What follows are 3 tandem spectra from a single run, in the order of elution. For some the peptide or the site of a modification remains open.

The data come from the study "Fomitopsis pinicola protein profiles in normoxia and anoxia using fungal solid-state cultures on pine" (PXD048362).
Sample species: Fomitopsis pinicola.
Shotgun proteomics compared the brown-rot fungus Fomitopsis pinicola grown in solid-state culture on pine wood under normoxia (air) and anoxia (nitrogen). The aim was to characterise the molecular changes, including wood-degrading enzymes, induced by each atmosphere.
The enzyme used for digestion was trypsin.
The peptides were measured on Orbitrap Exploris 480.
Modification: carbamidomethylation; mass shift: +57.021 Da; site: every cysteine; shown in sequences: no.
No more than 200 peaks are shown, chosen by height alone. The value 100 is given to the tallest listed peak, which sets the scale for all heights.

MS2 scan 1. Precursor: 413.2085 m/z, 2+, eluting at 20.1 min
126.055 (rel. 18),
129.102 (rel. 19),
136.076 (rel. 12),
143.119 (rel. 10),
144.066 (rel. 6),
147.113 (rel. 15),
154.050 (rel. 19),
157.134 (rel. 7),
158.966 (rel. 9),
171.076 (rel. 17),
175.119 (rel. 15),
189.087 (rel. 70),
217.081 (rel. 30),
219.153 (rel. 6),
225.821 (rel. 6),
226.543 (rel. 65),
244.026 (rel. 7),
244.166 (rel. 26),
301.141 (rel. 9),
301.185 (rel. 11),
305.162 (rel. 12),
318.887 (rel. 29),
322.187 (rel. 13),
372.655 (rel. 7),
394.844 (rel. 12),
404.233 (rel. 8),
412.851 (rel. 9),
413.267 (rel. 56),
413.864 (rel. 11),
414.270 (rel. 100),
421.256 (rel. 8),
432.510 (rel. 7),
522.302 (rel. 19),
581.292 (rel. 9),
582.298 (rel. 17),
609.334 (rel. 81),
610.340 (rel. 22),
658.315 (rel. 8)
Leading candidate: SESTVFR
P(correct): 90%
Close rivals: none
Mods: none
Elemental formula: C35H56N10O13
Precursor error: -0.5 ppm
Matched intensity: 35%
Cleavages seen: 5 of 6
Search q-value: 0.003
Assignments: y1 175.119, a2 189.087, b2 217.081, y2-17 305.162, y2 322.187, y3-17 404.233, y3 421.256, y4 522.302, y5 609.334, y5 13C 610.340

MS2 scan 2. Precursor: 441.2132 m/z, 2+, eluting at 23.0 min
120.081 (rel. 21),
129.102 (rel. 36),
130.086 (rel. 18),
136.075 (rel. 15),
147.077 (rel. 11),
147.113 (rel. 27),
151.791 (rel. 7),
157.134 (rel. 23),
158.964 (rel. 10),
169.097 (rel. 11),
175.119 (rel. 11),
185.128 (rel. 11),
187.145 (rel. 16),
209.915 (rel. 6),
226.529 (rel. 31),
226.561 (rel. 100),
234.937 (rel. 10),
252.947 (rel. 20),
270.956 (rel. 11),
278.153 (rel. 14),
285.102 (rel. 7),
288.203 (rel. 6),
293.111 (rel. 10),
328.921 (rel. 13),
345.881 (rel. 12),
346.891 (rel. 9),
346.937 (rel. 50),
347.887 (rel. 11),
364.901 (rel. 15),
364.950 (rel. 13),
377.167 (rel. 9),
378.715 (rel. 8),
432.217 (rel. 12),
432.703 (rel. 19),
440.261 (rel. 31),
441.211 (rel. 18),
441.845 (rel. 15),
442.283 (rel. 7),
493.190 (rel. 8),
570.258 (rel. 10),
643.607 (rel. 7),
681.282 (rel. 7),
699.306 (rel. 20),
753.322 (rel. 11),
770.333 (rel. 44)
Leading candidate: unassigned

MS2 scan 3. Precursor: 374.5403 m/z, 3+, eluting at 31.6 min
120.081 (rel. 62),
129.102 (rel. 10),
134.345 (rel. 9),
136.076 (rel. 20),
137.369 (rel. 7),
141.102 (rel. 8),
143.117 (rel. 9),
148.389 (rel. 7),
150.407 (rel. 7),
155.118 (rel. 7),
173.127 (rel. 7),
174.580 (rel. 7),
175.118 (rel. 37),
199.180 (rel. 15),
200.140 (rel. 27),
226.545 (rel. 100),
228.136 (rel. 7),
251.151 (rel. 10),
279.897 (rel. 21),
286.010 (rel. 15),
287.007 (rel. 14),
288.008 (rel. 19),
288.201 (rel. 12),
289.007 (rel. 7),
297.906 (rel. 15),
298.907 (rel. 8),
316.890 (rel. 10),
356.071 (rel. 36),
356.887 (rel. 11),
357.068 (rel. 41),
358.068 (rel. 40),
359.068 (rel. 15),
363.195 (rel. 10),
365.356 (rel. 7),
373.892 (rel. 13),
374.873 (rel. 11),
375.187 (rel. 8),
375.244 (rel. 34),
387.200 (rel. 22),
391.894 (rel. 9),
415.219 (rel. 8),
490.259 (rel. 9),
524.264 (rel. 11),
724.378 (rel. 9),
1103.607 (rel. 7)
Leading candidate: NIGLSIHPDR
P(correct): 80%
Close rivals: none of these - 20%
Assignments: y1 175.118, a2 200.140, b2 228.136, y3 387.200, y4 524.264, y6 724.378